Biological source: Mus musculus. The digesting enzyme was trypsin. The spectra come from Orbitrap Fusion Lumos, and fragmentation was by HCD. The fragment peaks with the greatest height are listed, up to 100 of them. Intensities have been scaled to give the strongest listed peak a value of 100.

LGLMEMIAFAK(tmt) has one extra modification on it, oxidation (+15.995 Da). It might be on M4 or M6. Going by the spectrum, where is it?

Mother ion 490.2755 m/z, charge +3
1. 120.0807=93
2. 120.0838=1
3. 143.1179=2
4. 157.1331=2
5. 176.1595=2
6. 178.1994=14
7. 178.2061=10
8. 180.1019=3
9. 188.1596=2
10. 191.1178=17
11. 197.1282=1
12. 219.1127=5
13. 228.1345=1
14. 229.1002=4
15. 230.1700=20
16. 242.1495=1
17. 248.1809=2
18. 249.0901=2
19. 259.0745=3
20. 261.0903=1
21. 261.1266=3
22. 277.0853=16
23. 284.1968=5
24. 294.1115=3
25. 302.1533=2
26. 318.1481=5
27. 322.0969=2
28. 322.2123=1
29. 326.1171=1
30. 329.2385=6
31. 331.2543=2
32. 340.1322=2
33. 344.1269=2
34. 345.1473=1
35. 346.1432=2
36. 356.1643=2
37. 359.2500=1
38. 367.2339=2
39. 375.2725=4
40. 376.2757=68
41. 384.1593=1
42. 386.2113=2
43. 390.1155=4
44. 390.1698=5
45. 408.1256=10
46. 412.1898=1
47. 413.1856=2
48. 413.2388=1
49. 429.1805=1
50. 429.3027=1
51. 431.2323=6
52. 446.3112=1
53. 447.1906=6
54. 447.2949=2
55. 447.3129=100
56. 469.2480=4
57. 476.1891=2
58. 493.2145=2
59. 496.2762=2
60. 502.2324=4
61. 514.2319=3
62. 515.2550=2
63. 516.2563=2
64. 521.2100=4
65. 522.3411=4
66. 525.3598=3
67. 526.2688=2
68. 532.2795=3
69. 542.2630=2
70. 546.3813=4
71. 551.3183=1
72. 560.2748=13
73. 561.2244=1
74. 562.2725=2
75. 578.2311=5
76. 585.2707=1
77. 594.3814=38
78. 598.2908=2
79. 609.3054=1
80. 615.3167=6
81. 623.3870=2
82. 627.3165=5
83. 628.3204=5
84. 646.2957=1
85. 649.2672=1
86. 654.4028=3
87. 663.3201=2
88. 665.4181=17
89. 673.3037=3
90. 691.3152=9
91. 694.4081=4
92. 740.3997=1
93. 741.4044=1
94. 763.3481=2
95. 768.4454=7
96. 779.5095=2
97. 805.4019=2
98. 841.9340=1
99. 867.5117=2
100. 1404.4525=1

The ions b4 at 431.2323 and b5 at 560.2748 fit M4 and not M6. The modified site is M4, giving LGLM(ox)EMIAFAK(tmt).

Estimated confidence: 99%
Ion assignments:
120.08	Imm-F
143.12	a2
191.12	int AF-28
219.11	int AF
230.17	whole tag
249.09	int M(ox)E-28
259.07	int M(ox)E-18
261.09	int EM
261.13	int LM(ox)
277.09	int M(ox)E
284.20	b3
318.15	int GLM(ox)
359.25	y1-17
367.23	b4-64
376.28	y1
390.12	int M(ox)EM-18
390.17	int LM(ox)E
408.13	int M(ox)EM
429.30	y2-18
431.23	b4
447.19	int GLM(ox)E
447.31	y2
496.28	b5-64
521.21	int LM(ox)EM
532.28	a5
542.26	b5-18
560.27	b5
594.38	y3
627.32	b6-64
663.32	a6
665.42	y4
673.30	b6-18
691.32	b6
740.40	b7-64